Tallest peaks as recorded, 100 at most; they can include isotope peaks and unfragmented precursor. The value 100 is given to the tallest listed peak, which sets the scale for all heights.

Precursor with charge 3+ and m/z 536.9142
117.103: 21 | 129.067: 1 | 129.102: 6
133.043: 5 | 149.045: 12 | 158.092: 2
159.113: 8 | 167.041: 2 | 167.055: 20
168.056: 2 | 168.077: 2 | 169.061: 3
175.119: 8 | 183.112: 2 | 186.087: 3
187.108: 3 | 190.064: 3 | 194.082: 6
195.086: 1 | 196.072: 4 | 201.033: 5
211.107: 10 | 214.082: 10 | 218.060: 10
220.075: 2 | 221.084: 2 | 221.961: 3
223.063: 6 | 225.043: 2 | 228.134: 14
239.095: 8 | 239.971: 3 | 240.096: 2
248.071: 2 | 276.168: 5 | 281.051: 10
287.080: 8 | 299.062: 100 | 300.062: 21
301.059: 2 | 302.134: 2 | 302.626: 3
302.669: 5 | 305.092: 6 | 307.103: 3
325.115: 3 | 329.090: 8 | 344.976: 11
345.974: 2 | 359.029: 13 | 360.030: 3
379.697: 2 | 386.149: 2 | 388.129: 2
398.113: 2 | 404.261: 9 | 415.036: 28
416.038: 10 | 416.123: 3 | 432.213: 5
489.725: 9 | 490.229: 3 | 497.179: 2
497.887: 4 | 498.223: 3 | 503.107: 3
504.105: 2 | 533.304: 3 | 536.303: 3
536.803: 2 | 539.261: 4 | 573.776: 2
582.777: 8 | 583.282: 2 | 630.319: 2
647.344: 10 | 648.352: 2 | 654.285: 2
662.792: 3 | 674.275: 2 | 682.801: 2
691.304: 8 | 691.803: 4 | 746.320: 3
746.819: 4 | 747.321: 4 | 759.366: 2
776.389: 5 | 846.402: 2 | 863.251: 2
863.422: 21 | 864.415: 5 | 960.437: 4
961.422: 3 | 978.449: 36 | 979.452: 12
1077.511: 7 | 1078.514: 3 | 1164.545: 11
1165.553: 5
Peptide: VQGC(+57.02)SVDSENEKTR (near certain, 99%)
PTMs: carbamidomethylation on C4; Precursor mass error: -0.1 ppm; Protein's organism: Echinococcus multilocularis; Residues the ladder does not order: V1-Q2
Identified fragments:
- y1, 175.119
- y2, 276.168
- y3, 404.261
- y4, 533.304
- y5, 647.344
- y6, 776.389
- y7, 863.422
- y7++, 432.213
- y8, 978.449
- y8++, 489.725
- y9, 1077.511
- y9++, 539.261
- y10, 1164.545
- y10++, 582.777
- y11++, 662.792
- y12++, 691.304
- b2, 228.134
- b7, 746.320
- y1-NH3, 158.092
- y5-NH3, 630.319
- y6-NH3, 759.366
- y6-H2O++, 379.697
- y7-NH3, 846.402
- y8-H2O, 960.437
- y8-NH3, 961.422
- y10-H2O++, 573.776
- y11-NH3++, 654.285
- y13-NH3++, 746.819
- b2-NH3, 211.107
- internal GC(+57.02)S-H2O, 287.080
- internal SVD, 302.134
- internal GC(+57.02)S, 305.092
- imm C(cam), 133.043
- y8++ M+1, 490.229
- y10++ M+1, 583.282
- y5 M+1, 648.352
- y12++ M+1, 691.803
- y13-NH3++ M+1, 747.321
- y8 M+1, 979.452
- y9 M+1, 1078.514
- y10 M+1, 1165.553

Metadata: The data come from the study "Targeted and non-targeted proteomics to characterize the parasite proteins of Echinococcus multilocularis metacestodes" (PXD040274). Species sampled: Echinococcus multilocularis. Recorded for this sample: material: metacestode vesicle tissue; method: nanoLC C18, Q Exactive, data-dependent label-free. Protein cleavage by trypsin. Fragmentation: HCD.